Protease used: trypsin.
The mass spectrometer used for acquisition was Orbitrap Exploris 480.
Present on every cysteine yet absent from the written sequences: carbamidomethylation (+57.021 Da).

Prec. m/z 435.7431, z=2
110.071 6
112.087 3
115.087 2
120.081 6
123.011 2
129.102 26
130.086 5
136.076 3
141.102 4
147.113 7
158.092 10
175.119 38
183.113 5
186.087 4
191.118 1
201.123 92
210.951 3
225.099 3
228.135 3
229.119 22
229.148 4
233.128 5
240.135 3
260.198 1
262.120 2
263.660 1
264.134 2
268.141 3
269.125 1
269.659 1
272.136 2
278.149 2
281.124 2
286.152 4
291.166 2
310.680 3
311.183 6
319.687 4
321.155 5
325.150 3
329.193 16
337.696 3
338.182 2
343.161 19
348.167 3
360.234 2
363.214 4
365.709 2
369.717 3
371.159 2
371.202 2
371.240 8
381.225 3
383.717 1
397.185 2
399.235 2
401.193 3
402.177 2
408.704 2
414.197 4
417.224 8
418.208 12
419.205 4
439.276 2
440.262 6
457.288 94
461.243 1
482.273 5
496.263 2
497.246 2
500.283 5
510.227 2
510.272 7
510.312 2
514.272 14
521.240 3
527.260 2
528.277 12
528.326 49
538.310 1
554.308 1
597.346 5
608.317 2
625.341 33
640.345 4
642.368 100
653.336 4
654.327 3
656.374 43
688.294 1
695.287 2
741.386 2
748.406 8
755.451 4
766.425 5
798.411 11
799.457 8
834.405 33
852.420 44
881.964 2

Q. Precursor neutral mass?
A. The neutral mass is 869.472 Da, from (m/z − 1.00728) × 2.

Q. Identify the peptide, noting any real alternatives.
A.
#1 DLNAPGRK, 0.99

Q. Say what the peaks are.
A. imm R-NH3 112.09, y1-H2O 129.10, y1-NH3 130.09, y1 147.11, int. NA-CO 158.09, int. NA 186.09, a2 201.12, int. LN 228.14, b2 229.12, y4++ 229.15, int. PGR 311.18, b3-H2O 325.15, b3 343.16, y3 360.23, y7-NH3++ 369.72, b4 414.20, y4-H2O 439.28, y4-NH3 440.26, y4 457.29, y5 528.33, y6-NH3 625.34, y6 642.37, y7 755.45

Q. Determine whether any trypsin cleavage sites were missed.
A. 1 skipped, after R7.

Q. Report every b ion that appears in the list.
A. b2, b3 and b4.

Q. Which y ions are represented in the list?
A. y1, y3, y4, y5, y6 and y7.

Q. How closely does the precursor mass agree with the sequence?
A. By calculation the m/z is 435.7432, which means an error of -0.3 ppm.